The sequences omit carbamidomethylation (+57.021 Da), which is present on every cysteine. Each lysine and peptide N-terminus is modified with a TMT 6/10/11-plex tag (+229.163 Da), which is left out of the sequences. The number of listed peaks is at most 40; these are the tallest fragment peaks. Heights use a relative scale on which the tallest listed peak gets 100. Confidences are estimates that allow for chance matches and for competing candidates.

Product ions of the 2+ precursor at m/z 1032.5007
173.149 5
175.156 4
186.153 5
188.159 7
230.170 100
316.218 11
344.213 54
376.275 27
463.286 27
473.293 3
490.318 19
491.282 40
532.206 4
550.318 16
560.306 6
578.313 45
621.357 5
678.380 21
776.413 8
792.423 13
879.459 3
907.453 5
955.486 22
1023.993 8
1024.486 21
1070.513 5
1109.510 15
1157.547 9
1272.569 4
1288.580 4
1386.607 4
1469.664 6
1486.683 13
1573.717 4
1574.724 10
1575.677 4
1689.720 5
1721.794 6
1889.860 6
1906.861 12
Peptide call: NFSPTMSDYNGMNK (confidence 99%)
Elemental formula: C83[13C]8H140N20[15N]2O28S2; Theoretical neutral mass: 2062.9858 Da; Share of listed intensity explained: 86%; Order not shown by the fragments: P4-T5
Interpreted peaks: 230.170: whole tag, 316.218: a1, 344.213: b1, 376.275: y1, 463.286: a2, 473.293: y2-17, 490.318: y2, 491.282: b2, 532.206: internal PTMSD, 550.318: a3, 560.306: b3-18, 578.313: b3, 621.357: y3, 678.380: y4, 776.413: b5, 792.423: y5, 879.459: a6, 907.453: b6, 955.486: y6, 1023.993: precursor-17^2+, 1070.513: y7, 1109.510: b8, 1157.547: y8, 1272.569: b9, 1288.580: y9, 1386.607: b10, 1469.664: y11-17, 1486.683: y11, 1573.717: y12

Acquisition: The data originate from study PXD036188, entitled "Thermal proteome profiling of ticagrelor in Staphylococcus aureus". In terms of species, the sample is from Staphylococcus aureus. Digested with trypsin. Instrument | Q Exactive.